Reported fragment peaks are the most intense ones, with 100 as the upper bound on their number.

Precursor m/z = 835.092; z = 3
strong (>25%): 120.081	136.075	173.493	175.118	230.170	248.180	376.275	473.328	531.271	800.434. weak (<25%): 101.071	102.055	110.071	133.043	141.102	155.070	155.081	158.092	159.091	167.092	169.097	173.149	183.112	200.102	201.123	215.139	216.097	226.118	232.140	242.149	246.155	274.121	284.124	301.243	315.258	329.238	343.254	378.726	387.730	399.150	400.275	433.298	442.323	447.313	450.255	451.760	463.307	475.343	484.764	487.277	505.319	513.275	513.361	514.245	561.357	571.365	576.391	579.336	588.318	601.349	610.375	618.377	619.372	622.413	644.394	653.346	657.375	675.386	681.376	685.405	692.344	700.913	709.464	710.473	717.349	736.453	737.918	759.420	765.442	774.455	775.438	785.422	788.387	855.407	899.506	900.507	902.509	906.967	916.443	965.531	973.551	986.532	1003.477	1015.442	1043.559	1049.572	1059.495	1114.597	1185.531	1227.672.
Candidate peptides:
#1 [TMT6plex]-VLEGGDVSGALC[Carbamidomethyl]LSQAWPGMAR (99%)
PTMs: a TMT 6/10/11-plex tag on the N-terminus and carbamidomethylation on C12
Monoisotopic mass: 2502.2562 Da
Matched intensity: 31%
Bond coverage: 17 of 21
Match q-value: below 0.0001
Order not fixed by the main ion series: C12-L13, P18-M20
Explained peaks:
| m/z | ion |
|---|---|
| 230.17 | whole tag |
| 531.27 | y5 |
| 800.43 | b6 |
| 175.12 | y1 |
| 717.35 | y6 |
| 1003.48 | y9 |
| 1114.60 | b10 |
| 788.39 | y7 |
| 610.38 | b4-18 |
| 329.24 | b1 |
| 101.07 | Imm-Q |
| 442.32 | b2 |
| 301.24 | a1 |
| 158.09 | y1-17 |
| 685.41 | b5 |
| 514.25 | y5-17 |
| 1043.56 | b9 |
| 133.04 | Imm-C(cam) |
| 242.15 | GAL internal |
| 102.06 | Imm-E |
| 159.09 | Imm-W |
| 916.44 | y8 |
| 216.10 | SGA internal |
| 246.16 | y2 |
| 1227.67 | b11 |
| 571.37 | b3 |
| 986.53 | b8 |
| 899.51 | b7 |

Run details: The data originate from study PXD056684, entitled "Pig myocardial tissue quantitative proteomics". Taxonomy: Sus scrofa domesticus. Sample conditions: strain: Large White; material: myocardial tissue. Proteins were digested with trypsin. Fragmentation was carried out by HCD, with Orbitrap Fusion as the instrument.